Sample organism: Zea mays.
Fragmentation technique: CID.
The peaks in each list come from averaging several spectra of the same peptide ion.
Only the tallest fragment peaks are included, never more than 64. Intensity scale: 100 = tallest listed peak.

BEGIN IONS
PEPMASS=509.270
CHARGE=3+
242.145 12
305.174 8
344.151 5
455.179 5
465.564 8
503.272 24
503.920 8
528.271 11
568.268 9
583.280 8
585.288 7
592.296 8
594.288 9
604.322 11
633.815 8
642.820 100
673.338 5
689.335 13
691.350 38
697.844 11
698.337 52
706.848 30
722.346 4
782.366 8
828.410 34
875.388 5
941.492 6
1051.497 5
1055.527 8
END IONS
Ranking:
1. LQTQNIHSTPTASK	near certain, 99%
Modified residues: none | Cleavages seen: 10 of 13 | Order not shown by the fragments: P10-T11, A12-K14
Peak annotations: 305.174 is y3; 503.272 is y5; 604.322 is y6; 691.350 is y7; 828.410 is y8; 941.492 is y9; 1055.527 is y10; 528.271 is y10++; 592.296 is y11++; 642.820 is y12++; 706.848 is y13++; 242.145 is b2; 585.288 is b5; 673.338 is y7-H2O; 583.280 is y11-H2O++; 633.815 is y12-H2O++; 697.844 is y13-H2O++; 698.337 is y13-NH3++; 568.268 is b5-NH3; 344.151 is TQN internal